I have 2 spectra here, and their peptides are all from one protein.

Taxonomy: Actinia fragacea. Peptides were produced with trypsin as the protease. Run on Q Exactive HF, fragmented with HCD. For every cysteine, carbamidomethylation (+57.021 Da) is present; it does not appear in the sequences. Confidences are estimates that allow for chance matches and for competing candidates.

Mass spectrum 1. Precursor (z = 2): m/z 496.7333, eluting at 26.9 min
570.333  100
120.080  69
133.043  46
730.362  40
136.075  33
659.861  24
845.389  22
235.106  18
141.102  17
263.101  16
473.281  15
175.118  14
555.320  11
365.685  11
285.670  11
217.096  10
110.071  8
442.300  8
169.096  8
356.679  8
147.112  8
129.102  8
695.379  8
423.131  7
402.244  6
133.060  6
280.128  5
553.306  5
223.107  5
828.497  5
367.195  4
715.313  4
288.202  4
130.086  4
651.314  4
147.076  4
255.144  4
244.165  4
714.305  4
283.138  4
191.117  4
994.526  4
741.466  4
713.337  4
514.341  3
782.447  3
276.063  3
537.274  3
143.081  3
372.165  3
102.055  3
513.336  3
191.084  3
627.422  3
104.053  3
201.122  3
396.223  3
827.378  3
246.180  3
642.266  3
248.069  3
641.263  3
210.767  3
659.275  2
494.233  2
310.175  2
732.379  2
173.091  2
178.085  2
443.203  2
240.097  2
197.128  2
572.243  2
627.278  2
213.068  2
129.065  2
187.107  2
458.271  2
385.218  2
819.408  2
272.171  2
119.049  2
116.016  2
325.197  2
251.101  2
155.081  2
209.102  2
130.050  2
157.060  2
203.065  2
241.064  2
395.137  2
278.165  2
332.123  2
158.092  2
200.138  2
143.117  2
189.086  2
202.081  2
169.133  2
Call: FDCPANLR [confident, 99%]
What each peak is: 570.33 y5 | 120.08 F immonium | 133.04 C(cam) immonium | 730.36 y6 | 845.39 y7 | 235.11 a2 | 141.10 int. PA-CO | 263.10 b2 | 473.28 y4 | 175.12 y1 | 365.69 y6²⁺ | 285.67 y5²⁺ | 169.10 int. PA | 423.13 b3 | 402.24 y3 | 553.31 y5-NH3 | 288.20 y2 | 283.14 int. PAN | 713.34 y6-NH3 | 276.06 int. DC | 396.22 int. PANL | 827.38 y7-H2O | 248.07 int. DC-CO | 385.22 y3-NH3 | 395.14 a3 | 158.09 y1-NH3

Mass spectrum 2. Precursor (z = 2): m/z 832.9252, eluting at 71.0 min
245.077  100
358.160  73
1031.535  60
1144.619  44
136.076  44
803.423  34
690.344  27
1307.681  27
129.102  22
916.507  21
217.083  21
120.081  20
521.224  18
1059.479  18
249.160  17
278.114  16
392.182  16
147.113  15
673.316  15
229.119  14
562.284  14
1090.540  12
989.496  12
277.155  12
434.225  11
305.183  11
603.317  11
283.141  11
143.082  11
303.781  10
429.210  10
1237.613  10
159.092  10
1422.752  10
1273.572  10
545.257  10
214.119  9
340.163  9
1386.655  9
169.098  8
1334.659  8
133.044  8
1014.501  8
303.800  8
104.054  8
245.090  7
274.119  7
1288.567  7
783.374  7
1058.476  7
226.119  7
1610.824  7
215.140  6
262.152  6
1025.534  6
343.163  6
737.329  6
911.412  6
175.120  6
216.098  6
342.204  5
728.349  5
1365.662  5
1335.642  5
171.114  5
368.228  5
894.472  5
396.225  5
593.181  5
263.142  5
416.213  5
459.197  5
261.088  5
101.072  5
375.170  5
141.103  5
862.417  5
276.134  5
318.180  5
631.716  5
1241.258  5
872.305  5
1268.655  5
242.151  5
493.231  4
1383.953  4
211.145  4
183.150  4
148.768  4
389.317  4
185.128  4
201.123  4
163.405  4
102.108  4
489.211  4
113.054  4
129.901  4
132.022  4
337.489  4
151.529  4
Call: DELYLDLLQQEGTK [confident, 99%]
What each peak is: 245.08 b2 | 358.16 b3 | 1031.54 y9 | 1144.62 y10 | 136.08 Y immonium | 803.42 y7 | 690.34 y6 | 1307.68 y11 | 129.10 y1-H2O | 916.51 y8 | 217.08 a2 | 521.22 b4 | 249.16 int. LY-CO | 392.18 int. YLD | 147.11 y1 | 673.32 y6-NH3 | 229.12 int. LD | 562.28 y5 | 277.16 int. LY | 434.23 y4 | 305.18 y3 | 545.26 y5-NH3 | 1014.50 y9-NH3 | 342.20 int. LDL | 416.21 y4-H2O | 101.07 Q immonium | 862.42 b7 | 242.15 int. LQ | 493.23 a4 | 201.12 int. LD-CO

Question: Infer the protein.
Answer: Chondroitin proteoglycan 2-like isoform X1 (LOC116296439, A0A6P8I5Q4, Actinia tenebrosa).

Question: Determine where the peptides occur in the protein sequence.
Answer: DELYLDLLQQEGTK (26-39), FDCPANLR (245-252).

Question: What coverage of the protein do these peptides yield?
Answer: They account for 22 of the protein's 476 residues (5%).